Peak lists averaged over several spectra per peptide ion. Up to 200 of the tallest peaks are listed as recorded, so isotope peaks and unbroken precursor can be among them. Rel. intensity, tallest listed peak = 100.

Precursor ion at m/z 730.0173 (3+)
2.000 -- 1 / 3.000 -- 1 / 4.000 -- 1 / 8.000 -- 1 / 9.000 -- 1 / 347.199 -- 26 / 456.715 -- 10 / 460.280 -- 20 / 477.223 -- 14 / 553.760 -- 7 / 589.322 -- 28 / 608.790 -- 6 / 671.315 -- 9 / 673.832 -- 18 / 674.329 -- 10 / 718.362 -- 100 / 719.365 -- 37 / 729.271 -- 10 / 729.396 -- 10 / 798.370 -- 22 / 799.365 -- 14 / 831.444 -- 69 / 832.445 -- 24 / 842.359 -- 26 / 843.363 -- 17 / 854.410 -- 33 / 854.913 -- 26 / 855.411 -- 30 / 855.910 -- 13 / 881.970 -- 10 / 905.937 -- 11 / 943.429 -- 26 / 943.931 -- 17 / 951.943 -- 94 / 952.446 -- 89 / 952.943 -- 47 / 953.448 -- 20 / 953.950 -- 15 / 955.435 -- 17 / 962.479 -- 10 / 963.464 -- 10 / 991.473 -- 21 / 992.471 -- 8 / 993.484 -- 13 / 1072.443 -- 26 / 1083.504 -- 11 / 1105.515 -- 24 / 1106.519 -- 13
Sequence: DGIPEC(+57.02)GLLQNC(+57.02)LEELATR
Conf.: secure, 99%
Next best: n/a
Formula: C90H150N26O33S2
Explained intensity: 72%
Peak annotations: y3 (347.20), y4 (460.28), y5 (589.32), y6 (718.36), y7 (831.44), y8 (991.47), y9 (1105.52), y11^2 (673.83), y16^2 (951.94), b8 (842.36), b9 (955.44), b10 (1083.50), y16-NH3^2 (943.43), y11^2 iso1 (674.33), y6 iso1 (719.37), y7 iso1 (832.45), b8 iso1 (843.36), y16-NH3^2 iso1 (943.93), y16^2 iso1 (952.45), y16^2 iso2 (952.94), y16^2 iso3 (953.45), y8 iso1 (992.47), y9 iso1 (1106.52)

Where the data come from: The analysed material came from Zea mays. Fragment ions were generated by CID.